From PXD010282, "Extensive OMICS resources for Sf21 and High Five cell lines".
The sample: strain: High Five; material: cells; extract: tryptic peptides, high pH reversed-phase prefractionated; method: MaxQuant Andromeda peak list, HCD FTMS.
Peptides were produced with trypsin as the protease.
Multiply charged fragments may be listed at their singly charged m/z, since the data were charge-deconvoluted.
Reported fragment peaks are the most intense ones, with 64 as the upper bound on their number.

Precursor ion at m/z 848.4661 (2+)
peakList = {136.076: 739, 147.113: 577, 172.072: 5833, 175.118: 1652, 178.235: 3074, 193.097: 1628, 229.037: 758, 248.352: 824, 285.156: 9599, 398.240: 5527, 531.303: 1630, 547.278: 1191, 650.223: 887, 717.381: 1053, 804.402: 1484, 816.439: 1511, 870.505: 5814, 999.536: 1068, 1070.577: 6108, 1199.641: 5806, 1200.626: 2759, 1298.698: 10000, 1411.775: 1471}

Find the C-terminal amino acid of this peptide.
Lysine, written K.

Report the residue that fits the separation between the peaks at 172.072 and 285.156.
Gap: 113.084 | Match: leucine or isoleucine (L/I) | Residue mass: 113.084

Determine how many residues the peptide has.
14 amino acid residues.

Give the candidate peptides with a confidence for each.
(carb)-QIIVEAEPEEIVRK (prob. 0.90)

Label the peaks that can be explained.
y_1 147.113; b_1 172.072; b_2 285.156; b_3 398.240; y_7 870.505; y_8 999.536; y_9 1070.577; y_10 1199.641; y_11 1298.698; y_12 1411.775

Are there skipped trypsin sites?
1: after R13.

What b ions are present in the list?
b1, b2 and b3.

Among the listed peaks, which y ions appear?
y1, y7, y8, y9, y10, y11 and y12.